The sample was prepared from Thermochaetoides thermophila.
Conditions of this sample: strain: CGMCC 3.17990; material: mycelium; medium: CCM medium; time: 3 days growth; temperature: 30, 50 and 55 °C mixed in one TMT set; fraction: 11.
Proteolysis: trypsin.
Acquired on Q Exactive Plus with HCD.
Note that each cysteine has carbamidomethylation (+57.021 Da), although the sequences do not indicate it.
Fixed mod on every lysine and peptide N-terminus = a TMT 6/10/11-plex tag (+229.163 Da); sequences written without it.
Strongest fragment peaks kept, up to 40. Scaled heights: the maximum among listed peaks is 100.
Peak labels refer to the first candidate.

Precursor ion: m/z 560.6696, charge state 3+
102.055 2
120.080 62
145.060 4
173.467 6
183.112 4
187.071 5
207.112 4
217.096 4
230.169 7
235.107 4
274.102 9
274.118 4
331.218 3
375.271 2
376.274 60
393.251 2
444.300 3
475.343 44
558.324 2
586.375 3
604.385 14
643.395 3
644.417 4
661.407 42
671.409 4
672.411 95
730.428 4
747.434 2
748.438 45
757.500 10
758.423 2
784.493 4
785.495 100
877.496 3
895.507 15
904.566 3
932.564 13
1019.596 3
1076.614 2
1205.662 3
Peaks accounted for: y1 +K = 376.27 | y2 +V = 475.34 | y3 +E = 604.39 | y4 +G = 661.41 | y5 +S = 748.44 | y6 +F = 895.51 | b1 +T = 331.22 | b2 +L = 444.30 | b4 +DL = 672.41 | b5 +L = 785.50 | b6 +F = 932.56 | b7 +S = 1019.60 | b8 +G = 1076.61 | b9 +E = 1205.66 | y3-18 = 586.38 | y4-18 = 643.40 | y5-18 = 730.43 | y6-18 = 877.50 | a4 = 644.42 | a5 = 757.50 | a6 = 904.57 | int. SG = 145.06 | int. GE = 187.07 | int. FS-28 = 207.11 | int. FS-18 = 217.10 | int. FS = 235.11 | int. SGE = 274.10 | imm E = 102.06 | imm F = 120.08 | cleaved tag = 230.17
Assignment: TLDLLFSGEVK - 99%
Mods: only the fixed ones
Formula: C72[13C]8H132N14[15N]2O22
Calculated monoisotopic mass: 1678.9911 Da
Mass error: -2.5 ppm
Matched intensity: 94%
Backbone bonds with an ion: 9 of 10
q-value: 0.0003
Protein: Aminopeptidase (CTHT_0067310, G0SGR7)
Position in protein: 764-774
Protein's organism: Chaetomium thermophilum
Precursor neutral mass: 1678.987 Da
Residues the ladder does not order: D3-L4